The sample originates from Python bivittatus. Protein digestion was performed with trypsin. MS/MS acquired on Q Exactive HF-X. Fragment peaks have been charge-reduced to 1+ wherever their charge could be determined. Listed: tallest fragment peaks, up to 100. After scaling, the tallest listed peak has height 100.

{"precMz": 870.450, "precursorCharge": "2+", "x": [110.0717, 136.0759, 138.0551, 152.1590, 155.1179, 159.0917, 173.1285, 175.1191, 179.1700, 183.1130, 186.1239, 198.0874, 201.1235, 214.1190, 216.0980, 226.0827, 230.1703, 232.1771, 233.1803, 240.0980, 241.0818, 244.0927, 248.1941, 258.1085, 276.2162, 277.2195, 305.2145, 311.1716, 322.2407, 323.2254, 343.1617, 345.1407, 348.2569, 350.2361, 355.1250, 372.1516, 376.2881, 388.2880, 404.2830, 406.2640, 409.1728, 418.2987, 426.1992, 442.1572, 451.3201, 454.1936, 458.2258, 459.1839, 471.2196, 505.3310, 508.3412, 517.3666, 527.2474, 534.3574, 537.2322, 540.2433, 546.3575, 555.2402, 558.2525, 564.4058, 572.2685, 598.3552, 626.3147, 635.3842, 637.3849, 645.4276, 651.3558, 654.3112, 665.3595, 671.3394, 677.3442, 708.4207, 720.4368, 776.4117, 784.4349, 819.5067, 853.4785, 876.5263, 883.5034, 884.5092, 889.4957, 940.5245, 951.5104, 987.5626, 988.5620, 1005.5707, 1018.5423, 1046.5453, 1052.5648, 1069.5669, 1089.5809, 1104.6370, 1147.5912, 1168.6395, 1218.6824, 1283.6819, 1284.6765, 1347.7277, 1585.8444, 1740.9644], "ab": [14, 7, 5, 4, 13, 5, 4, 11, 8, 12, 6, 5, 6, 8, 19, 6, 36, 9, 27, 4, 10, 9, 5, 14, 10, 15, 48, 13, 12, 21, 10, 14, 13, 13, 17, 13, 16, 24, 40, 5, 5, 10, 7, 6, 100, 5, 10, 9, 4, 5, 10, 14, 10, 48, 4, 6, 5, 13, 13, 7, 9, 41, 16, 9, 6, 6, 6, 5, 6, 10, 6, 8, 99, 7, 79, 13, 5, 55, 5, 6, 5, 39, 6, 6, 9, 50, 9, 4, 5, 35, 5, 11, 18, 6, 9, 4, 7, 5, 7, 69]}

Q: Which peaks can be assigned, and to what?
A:
m/z 159.0917: imm. W
m/z 173.1285: a2
m/z 183.1130: b2-H2O
m/z 201.1235: b2
m/z 305.2145: tag ion
m/z 311.1716: b3-H2O
m/z 343.1617: int ENV
m/z 345.1407: int SQE
m/z 372.1516: int QEN
m/z 451.3201: y1
m/z 458.2258: b4
m/z 459.1839: int SQEN
m/z 471.2196: int QENV
m/z 534.3574: y2-CH4SO
m/z 555.2402: b5-NH3
m/z 572.2685: b5
m/z 598.3552: y2
m/z 654.3112: b6-NH3
m/z 671.3394: b6
m/z 720.4368: y3-CH4SO
m/z 784.4349: y3
m/z 819.5067: y4-CH4SO
m/z 876.5263: y5-CH4SO
m/z 883.5034: y4
m/z 940.5245: y5
m/z 1005.5707: y6-CH4SO
m/z 1069.5669: y6
m/z 1104.6370: y7-CH4SO
m/z 1168.6395: y7
m/z 1218.6824: y8-CH4SO
m/z 1347.7277: y9-CH4SO

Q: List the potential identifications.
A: LSQENVEGVWM(ox)K(tmtpro)
Probability: 99%
Alternative assignments: n/a

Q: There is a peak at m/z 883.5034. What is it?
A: Identity of m/z 883.5034: y4 - the last 4 residues (VWMK), charge 1+.

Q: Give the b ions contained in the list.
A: b2, b4, b5 and b6.

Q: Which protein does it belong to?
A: Titin (TTN, A0A9F5I8Y1), residues 2358 to 2369.

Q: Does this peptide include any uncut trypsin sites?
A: None.